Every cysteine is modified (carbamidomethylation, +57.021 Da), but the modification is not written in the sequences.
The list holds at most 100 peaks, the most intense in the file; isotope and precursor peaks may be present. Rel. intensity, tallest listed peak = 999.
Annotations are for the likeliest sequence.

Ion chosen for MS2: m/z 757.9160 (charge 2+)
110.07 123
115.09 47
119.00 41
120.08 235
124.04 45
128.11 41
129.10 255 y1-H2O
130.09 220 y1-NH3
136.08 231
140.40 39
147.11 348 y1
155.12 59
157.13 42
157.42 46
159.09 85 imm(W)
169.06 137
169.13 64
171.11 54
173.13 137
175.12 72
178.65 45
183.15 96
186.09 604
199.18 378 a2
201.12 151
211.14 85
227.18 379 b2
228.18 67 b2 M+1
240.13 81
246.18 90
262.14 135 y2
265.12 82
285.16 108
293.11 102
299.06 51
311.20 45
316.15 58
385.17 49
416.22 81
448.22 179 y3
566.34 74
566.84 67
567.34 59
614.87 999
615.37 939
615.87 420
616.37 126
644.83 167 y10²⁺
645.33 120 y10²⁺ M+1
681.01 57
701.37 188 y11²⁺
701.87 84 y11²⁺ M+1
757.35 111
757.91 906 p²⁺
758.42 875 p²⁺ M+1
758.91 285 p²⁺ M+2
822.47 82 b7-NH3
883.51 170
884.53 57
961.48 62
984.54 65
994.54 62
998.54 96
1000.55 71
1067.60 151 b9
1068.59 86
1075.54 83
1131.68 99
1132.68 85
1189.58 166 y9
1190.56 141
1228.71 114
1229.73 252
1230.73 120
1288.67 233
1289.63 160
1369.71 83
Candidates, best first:
1) ILVDLERLDWDK (0.99)
Molecular formula: C69H111N17O21
Calculated monoisotopic mass: 1513.8140 Da
Matched intensity: 39%
Bonds covered: 6 of 11
Organism: Mus musculus
Neutral mass: 1513.817 Da
Stretches of unproven order: D4-D9

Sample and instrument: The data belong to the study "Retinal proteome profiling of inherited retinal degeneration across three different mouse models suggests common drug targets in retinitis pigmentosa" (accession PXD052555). Sample: Mus musculus. Proteins were subjected to digestion with trypsin. The measurements used Q Exactive as the mass spectrometer and HCD for fragmentation.